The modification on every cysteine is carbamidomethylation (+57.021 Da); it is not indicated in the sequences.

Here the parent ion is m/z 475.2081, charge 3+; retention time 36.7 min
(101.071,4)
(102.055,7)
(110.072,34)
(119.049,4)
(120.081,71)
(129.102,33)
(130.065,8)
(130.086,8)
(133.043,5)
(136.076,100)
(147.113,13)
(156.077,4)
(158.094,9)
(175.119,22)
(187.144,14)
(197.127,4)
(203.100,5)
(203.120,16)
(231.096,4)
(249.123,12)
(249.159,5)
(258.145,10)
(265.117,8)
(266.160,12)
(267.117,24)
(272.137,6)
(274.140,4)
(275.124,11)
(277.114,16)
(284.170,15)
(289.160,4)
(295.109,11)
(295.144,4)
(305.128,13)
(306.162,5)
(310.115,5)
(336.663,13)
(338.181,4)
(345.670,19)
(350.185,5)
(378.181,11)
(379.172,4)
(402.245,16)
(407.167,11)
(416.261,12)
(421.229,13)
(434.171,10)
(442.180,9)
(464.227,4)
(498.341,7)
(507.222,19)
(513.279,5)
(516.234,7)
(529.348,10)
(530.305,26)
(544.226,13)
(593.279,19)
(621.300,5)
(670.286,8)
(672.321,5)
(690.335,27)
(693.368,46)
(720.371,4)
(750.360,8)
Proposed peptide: M(+15.99)FFEYPGDHHK (99%)
Modified residues: oxidation on M1; Chemical formula: C66H86N16O18S; Calculated mass: 1422.6027 Da; Mass error: -0.1 ppm; Intensity explained: 59%; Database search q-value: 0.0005; From protein: Uncharacterized protein (DPMN_163179, A0A9D4ERL0); Position in protein: 586-596; Precursor neutral mass: 1422.602 Da
Labelled peaks: 136.08 imm. Y, 120.08 imm. F, 110.07 imm. H, 129.10 y_1-H2O, 690.34 y_6, 267.12 a_2, 593.28 y_5, 345.67 y_6++, 507.22 b_4-CH4SO, 284.17 y_2, 336.66 y_6-H2O++, 421.23 y_3, 544.23 internal PGDHH, 147.11 y_1, 266.16 y_2-H2O, 378.18 b_3-CH4SO, 295.11 b_2, 407.17 internal PGDH, 275.12 internal HH, 442.18 b_3, 130.09 y_1-NH3, 670.29 b_5-CH4SO, 102.06 imm. E, 672.32 y_6-H2O, 310.12 internal GDH, 295.14 internal FF

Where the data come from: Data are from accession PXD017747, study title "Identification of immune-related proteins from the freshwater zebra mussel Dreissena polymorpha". Sample from Dreissena polymorpha. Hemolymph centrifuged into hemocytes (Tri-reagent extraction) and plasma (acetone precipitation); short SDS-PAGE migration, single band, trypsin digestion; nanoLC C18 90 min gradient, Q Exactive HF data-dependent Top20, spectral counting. Digested with trypsin. Note that the instrument was Q Exactive HF.